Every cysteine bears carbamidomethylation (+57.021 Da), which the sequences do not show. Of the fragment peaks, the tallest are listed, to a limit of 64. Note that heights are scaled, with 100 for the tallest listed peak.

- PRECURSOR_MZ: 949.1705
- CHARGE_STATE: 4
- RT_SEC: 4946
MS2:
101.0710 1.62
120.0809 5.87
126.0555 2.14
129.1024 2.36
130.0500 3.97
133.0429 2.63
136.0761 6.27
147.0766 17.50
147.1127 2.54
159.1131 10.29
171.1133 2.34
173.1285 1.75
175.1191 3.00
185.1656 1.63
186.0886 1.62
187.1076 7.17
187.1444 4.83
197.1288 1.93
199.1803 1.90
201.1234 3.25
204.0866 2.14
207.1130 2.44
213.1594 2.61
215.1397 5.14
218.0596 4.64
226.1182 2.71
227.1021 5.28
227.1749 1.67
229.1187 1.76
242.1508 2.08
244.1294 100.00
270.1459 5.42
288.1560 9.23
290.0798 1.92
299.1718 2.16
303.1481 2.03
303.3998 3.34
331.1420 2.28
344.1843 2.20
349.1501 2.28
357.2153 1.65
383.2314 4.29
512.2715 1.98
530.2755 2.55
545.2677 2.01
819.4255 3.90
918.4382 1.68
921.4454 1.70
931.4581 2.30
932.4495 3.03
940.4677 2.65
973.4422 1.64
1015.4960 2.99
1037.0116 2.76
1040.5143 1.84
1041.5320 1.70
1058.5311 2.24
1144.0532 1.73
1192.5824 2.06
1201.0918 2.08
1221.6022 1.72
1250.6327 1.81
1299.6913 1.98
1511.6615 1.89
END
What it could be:
  SVTLECPDGSELSHTYTHIESCLCQDTVCGLPQ	0.60
Observed mass: 3792.653 Da
Ions assigned:
147.08  y1
244.13  y2
357.22  y3
187.11  b2
288.16  b3
130.05  y1-NH3
226.12  y2-H2O
227.10  y2-NH3
270.15  b3-H2O
383.23  b4-H2O
512.27  b5-H2O
159.11  a2
171.11  internal-GL
173.13  internal-VT-CO
187.14  internal-TL-CO
197.13  internal-TL-H2O
201.12  internal-VT
215.14  internal-TL
218.06  internal-CG
290.08  internal-EC
331.14  internal-CGL
344.18  internal-TLE
101.07  Imm-Q
133.04  Imm-C(cam)
136.08  Imm-Y

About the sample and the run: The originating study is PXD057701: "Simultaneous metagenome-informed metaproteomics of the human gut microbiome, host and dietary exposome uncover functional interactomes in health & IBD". The study covers Homo sapiens and Mus musculus. The proteins underwent trypsin digestion. Fragmentation used: HCD.